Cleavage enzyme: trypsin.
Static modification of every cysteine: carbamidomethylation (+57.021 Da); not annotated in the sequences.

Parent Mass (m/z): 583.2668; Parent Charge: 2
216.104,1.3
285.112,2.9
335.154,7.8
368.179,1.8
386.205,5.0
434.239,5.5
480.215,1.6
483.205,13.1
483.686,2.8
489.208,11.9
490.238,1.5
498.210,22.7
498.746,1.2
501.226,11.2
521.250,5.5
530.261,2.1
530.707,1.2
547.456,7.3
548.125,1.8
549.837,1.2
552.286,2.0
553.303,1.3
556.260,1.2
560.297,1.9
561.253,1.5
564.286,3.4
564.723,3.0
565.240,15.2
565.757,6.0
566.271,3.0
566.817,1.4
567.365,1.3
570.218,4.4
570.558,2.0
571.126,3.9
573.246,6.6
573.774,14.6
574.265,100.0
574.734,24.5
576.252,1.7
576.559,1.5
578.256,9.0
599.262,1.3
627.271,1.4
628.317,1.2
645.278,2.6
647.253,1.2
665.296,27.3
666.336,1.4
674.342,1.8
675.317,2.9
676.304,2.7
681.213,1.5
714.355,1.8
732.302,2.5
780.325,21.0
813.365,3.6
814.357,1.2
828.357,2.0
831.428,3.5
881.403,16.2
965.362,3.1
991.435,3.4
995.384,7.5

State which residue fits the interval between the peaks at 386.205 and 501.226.
The gap comes to 115.021. The residue that fits is aspartate (D), residue mass 115.027.

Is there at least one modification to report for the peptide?
No modification to report.

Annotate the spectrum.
{"precursor-H2O(2+)": 574.265, "y6": 665.296, "precursor-NH3(2+)": 574.734, "y9(2+)": 498.210, "y7": 780.325, "y8": 881.403, "b5-H2O": 483.205, "y9-H2O(2+)": 489.208, "b5": 501.226, "y5": 578.256, "y2": 335.154, "y9": 995.384, "y4": 521.250, "b4": 386.205, "b9-H2O": 813.365, "b10": 991.435, "b7": 645.278, "b8": 732.302, "b4-H2O": 368.179, "y5-NH3": 561.253, "b7-H2O": 627.271, "b9-NH3": 814.357}

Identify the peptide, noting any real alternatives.
* GLNTDSGSVCR, very high, 99%

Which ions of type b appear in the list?
b4, b5, b7, b8 and b10.